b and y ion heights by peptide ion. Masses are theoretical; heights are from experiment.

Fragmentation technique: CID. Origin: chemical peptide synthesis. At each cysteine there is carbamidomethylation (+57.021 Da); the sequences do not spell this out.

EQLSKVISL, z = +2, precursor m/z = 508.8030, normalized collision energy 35
219.134 100 y2
258.108 8 b2
280.194 1 y5++
332.218 15 y3
343.198 1 b6++
371.193 4 b3
380.252 5 y7++
399.740 1 b7++
431.286 9 y4
443.256 7 b8++
444.282 1 y8++
458.225 1 b4
559.381 19 y5
586.320 1 b5
646.413 38 y6
685.388 3 b6
759.497 33 y7
798.472 18 b7
885.504 3 b8
887.556 1 y8

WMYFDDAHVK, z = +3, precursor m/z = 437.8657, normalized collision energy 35
147.113 2 y1
192.124 2 y3++
227.642 15 y4++
246.181 3 y2
285.156 18 y5++
318.127 10 b2
342.669 4 y6++
383.240 4 y3
416.203 1 y7++
454.277 4 y4
481.190 2 b3
497.735 100 y8++
533.708 1 b8++
569.304 7 y5
583.242 8 b9++
628.259 1 b4
684.331 12 y6
743.286 1 b5
831.400 6 y7
858.313 2 b6
929.350 1 b7
994.463 1 y8
1066.409 1 b8

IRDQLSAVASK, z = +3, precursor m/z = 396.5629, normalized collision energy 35
117.576 1 y2++
147.113 4 y1
153.095 1 y3++
193.113 1 b3++
202.629 6 y4++
234.145 7 y2
238.147 8 y5++
257.143 6 b4++
270.192 4 b2
305.182 75 y3
313.685 66 b5++
338.205 8 y7++
357.201 60 b6++
385.219 79 b3
402.235 2 y8++
404.250 46 y4
442.253 12 b8++
459.748 3 y9++
475.287 65 y5
477.772 5 b9++
513.278 33 b4
521.288 4 b10++
537.799 7 y10++
562.320 100 y6
626.362 25 b5
675.404 3 y7
713.394 5 b6
784.431 5 b7
803.462 1 y8
883.500 1 b8

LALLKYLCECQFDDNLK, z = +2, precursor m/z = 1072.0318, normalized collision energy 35
298.213 1 b3
374.240 9 y3
411.297 10 b4
488.288 1 b8++
489.267 20 y4
539.392 5 b5
604.294 13 y5
632.825 1 b10++
696.854 1 b11++
702.455 30 b6
721.308 1 y11++
751.362 17 y6
770.389 3 b12++
802.840 2 y12++
815.539 42 b7
827.902 1 b13++
866.887 30 y13++
879.421 8 y7
923.429 27 y14++
942.437 5 b15++
975.570 17 b8
998.979 22 b16++
1015.490 5 y16++
1039.451 35 y8
1104.612 18 b9
1168.494 30 y9
1264.643 11 b10
1328.525 83 y10
1392.701 15 b11
1441.609 71 y11
1539.770 13 b12
1604.672 100 y12
1654.797 25 b13
1732.767 19 y13
1769.824 23 b14
1845.851 2 y14
1883.867 4 b15
1996.951 1 b16

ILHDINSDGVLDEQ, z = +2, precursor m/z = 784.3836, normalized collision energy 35
276.119 6 y2
364.234 3 b3
391.146 16 y3
397.214 1 b7++
479.261 3 b4
483.238 1 b9++
504.230 41 y4
532.772 1 b10++
589.314 3 b11++
592.345 13 b5
603.298 4 y5
646.828 8 b12++
660.320 18 y6
706.388 16 b6
711.349 26 b13++
727.842 1 y13++
775.347 34 y7
793.420 6 b7
862.379 11 y8
908.447 24 b8
965.469 6 b9
976.422 14 y9
1064.537 100 b10
1089.506 2 y10
1177.621 75 b11
1204.533 2 y11
1292.648 35 b12
1341.592 1 y12
1421.691 32 b13
1454.676 1 y13

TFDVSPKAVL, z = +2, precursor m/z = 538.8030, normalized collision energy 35
231.170 4 y2
249.123 32 b2
264.181 1 y5++
302.207 1 y3
357.231 1 y7++
364.150 32 b3
388.203 1 b7++
414.745 2 y8++
423.721 5 b8++
430.302 1 y4
463.219 43 b4
473.256 53 b9++
488.279 4 y9++
527.355 33 y5
550.251 11 b5
614.387 69 y6
647.304 1 b6
713.456 25 y7
775.398 3 b7
828.483 100 y8
846.436 16 b8
945.504 77 b9
975.551 1 y9

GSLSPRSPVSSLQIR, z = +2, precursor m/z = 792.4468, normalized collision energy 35
258.145 2 b3
288.203 7 y2
343.185 3 b7++
345.177 15 b4
391.711 2 b8++
416.262 10 y3
441.246 3 b9++
442.230 4 b5
450.269 4 y8++
484.762 6 b10++
528.278 7 b11++
529.346 11 y4
598.331 32 b6
616.378 23 y5
620.362 43 y11++
648.849 14 b13++
663.878 19 y12++
685.363 29 b7
703.410 46 y6
720.420 10 y13++
763.936 13 y14++
782.416 4 b8
802.478 4 y7
881.484 29 b9
899.531 99 y8
968.516 37 b10
986.563 100 y9
1055.548 16 b11
1142.664 3 y10
1168.632 31 b12
1239.717 11 y11
1296.691 27 b13
1326.749 1 y12
1409.775 36 b14

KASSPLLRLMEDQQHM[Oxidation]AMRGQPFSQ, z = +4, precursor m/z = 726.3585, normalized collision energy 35
234.108 5 y2
236.132 1 b5++
285.180 1 b8+++
287.171 1 b3
322.875 1 b9+++
349.216 1 b7++
374.203 1 b4
381.177 1 y3
409.569 1 b11+++
410.209 1 y7++
427.266 1 b8++
447.911 1 b12+++
471.256 1 b5
478.230 21 y4
478.552 21 y12+++
490.598 1 b13+++
511.248 1 y9++
521.238 1 y13+++
533.284 1 b14+++
549.329 2 b10++
559.580 2 y14+++
578.970 10 b15+++
584.340 3 b6
584.766 3 y10++
602.595 1 y15+++
606.288 3 y5
613.850 5 b11++
646.275 3 y16+++
653.295 5 y11++
663.310 8 y6
671.363 11 b12++
695.341 11 b18+++
697.424 6 b7
717.324 21 y12++
735.393 2 b13++
747.375 3 b19+++
766.382 8 b20+++
773.698 5 y19+++
781.354 9 y13++
799.422 6 b14++
809.068 56 b21+++
811.393 4 y20+++
819.411 4 y7
838.867 7 y14++
841.419 9 b22+++
843.743 6 y21+++
853.525 1 b8
867.951 15 b15++
903.388 13 y15++
925.444 100 y24+++
941.469 3 b16++
950.451 4 y8
966.609 5 b9
968.909 5 y16++
976.988 3 b17++
1021.488 4 y9
1042.508 2 b18++
1097.650 1 b10
1103.501 1 y18++
1120.558 1 b19++
1149.069 8 b20++
1160.043 1 y19++
1168.524 3 y10
1216.585 1 y20++
1226.693 1 b11
1261.625 1 b22++
1265.112 1 y21++
1305.583 1 y11
1308.628 1 y22++
1335.159 1 b23++
1341.719 1 b12
1378.675 1 b24++
1433.641 1 y12
1469.778 1 b13
1597.837 1 b14
1805.769 1 y15

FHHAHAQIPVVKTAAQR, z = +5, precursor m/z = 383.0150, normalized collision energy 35
141.403 1 b3+++
143.071 1 b2++
152.092 1 y2++
165.082 1 b4+++
175.119 1 y1
187.611 1 y3++
223.130 1 y4++
234.447 1 b6+++
247.119 1 b4++
258.492 1 y7+++
273.653 1 y5++
277.133 3 b7+++
285.135 1 b2
303.178 4 y2
314.828 2 b8+++
315.648 1 b5++
323.866 52 y9+++
337.701 4 y6++
347.179 11 b9+++
351.167 1 b6++
361.561 2 y10+++
374.215 7 y3
380.202 1 b10+++
387.235 1 y7++
404.247 1 y11+++
413.224 1 b11+++
415.196 66 b7++
422.194 1 b3
427.926 2 y12+++
436.769 21 y8++
445.252 14 y4
455.923 1 b12+++
471.738 46 b8++
473.612 2 y13+++
485.296 100 y9++
489.605 1 b13+++
493.231 1 b4
497.291 1 y14+++
513.284 5 b14+++
520.265 7 b9++
536.963 1 b15+++
541.838 1 y10++
546.299 7 y5
569.799 2 b10++
619.333 1 b11++
630.290 1 b5
641.385 1 y12++
674.394 1 y6
701.327 1 b6
773.463 1 y7
829.385 1 b7
942.469 1 b8

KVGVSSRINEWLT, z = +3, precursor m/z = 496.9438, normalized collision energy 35
143.100 1 b3++
228.171 1 b2
233.150 1 y2
279.666 1 b6++
285.192 1 b3
357.716 1 b7++
384.261 1 b4
414.259 1 b8++
466.253 1 y7++
471.280 1 b9++
471.293 1 b5
535.801 6 b10++
548.271 1 y4
558.325 1 b6
602.820 1 y10++
628.841 15 b11++
631.330 1 y11++
662.314 1 y5
680.865 1 y12++
685.383 100 b12++
714.426 1 b7
775.398 1 y6
827.510 1 b8
1105.564 1 y9

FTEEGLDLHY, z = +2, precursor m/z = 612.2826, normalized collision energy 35
182.081 1 y1
249.123 32 b2
319.140 16 y2
359.182 1 y6++
378.166 7 b3
423.703 1 y7++
432.224 32 y3
488.225 7 y8++
507.209 30 b4
521.746 46 b9++
538.748 10 y9++
547.251 74 y4
564.230 6 b5
660.335 23 y5
677.314 15 b6
717.357 94 y6
792.341 18 b7
846.399 55 y7
905.425 6 b8
975.442 100 y8
1042.484 6 b9
1076.490 11 y9